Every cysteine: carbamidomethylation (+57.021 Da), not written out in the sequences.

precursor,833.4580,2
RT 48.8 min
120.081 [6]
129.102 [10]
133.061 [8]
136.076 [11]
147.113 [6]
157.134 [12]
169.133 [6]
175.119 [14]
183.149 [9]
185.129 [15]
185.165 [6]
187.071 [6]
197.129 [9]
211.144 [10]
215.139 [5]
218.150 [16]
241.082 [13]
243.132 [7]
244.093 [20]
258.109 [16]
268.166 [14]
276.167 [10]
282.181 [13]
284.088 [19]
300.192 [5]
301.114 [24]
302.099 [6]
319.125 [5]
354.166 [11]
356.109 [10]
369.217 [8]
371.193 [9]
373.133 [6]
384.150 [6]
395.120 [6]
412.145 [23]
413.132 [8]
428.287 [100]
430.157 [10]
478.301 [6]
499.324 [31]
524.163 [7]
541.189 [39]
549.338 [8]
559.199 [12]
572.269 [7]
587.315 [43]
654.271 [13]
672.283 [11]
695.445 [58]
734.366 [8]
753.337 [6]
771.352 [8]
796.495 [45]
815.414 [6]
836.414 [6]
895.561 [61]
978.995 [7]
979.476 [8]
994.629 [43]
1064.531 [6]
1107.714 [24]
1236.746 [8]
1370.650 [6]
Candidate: EGDQELVVTPVAPLAK [confident]
Modified residues: none | Elemental formula: C74H124N18O25 | Monoisotopic mass: 1664.8985 Da | Mass error: +1.8 ppm | Intensity explained: 77% | Backbone bonds with an ion: 12 of 15 | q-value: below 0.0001 | Neutral mass: 1664.901 Da | Order not shown by the fragments: E1-G2, P10-V11, P13-L14
Matched peaks:
428.287 y4
895.561 y9
695.445 y7
796.495 y8
994.629 y10
541.189 b5-H2O
499.324 y5
301.114 GDQ internal
1107.714 y11
412.145 b4-H2O
244.093 DQ internal
284.088 b3-H2O
258.109 QE internal
218.150 y2
185.129 LA internal
268.166 PVA internal
282.181 APL internal
654.271 b6-H2O
157.134 LA-CO internal
559.199 b5
672.283 b6
129.102 y1-H2O
430.157 b4
211.144 PL internal
371.193 QEL internal
197.129 PV internal
183.149 PL-CO internal
1236.746 y12
413.132 b4-NH3
549.338 PVAPLA internal
771.352 b7
243.132 EL internal
187.071 b2
373.133 DQE internal
169.133 PV-CO internal
753.337 b7-H2O
478.301 PVAPL internal
302.099 b3
147.113 y1
300.192 VVT internal
215.139 EL-CO internal

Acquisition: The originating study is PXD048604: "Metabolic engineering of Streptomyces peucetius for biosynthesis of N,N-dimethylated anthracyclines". The sample is from Streptomyces peucetius subsp. caesius. The protease here was trypsin. The instrument in this experiment was Q Exactive HF; ions were fragmented by HCD.